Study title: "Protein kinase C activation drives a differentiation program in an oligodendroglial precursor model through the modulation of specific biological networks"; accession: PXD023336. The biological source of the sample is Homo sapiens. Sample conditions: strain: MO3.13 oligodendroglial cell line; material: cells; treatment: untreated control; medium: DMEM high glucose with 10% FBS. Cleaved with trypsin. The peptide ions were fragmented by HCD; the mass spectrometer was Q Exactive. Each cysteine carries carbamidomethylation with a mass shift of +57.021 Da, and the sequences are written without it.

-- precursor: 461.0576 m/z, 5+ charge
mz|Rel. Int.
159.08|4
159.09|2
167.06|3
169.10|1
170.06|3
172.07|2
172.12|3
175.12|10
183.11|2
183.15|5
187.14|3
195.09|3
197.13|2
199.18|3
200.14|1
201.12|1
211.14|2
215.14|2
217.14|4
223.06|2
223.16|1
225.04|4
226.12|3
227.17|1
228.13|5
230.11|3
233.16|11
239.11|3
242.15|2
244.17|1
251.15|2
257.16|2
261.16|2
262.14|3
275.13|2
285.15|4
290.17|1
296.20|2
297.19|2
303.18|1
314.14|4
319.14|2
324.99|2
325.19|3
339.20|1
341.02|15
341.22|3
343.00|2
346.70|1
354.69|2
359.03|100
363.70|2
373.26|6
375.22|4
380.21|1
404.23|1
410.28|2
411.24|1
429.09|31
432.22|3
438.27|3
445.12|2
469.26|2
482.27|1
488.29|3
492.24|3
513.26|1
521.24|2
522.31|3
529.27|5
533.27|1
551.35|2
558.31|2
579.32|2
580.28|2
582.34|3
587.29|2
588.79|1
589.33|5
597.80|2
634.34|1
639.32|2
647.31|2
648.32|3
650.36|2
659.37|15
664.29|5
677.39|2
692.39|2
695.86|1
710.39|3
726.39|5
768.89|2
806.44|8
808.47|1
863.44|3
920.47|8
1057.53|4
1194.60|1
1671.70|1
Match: AGVLPLLTGAITHHGHHTDVVR (confidence 99%)
Formula: C102H165N33O28 | Monoisotopic mass: 2300.2502 Da | Precursor error: +0.6 ppm | Backbone bonds with an ion: 15 of 21 | Protein's organism: Homo sapiens | Neutral mass: 2300.252 Da
Peak labels:
m/z 175.12: y1
m/z 200.14: a3
m/z 228.13: b3
m/z 257.16: y2-NH3
m/z 341.22: b4
m/z 354.69: y6-H2O 2+
m/z 363.70: y6 2+
m/z 373.26: y3
m/z 410.28: a5
m/z 432.22: y7 2+
m/z 438.27: b5
m/z 488.29: y4
m/z 529.27: y9 2+
m/z 551.35: b6
m/z 588.79: y10-H2O 2+
m/z 589.33: y5
m/z 597.80: y10 2+
m/z 639.32: y11-H2O 2+
m/z 648.32: y11 2+
m/z 695.86: y12-H2O 2+
m/z 726.39: y6
m/z 768.89: y14 2+
m/z 863.44: y7
m/z 920.47: y8
m/z 1057.53: y9
m/z 1194.60: y10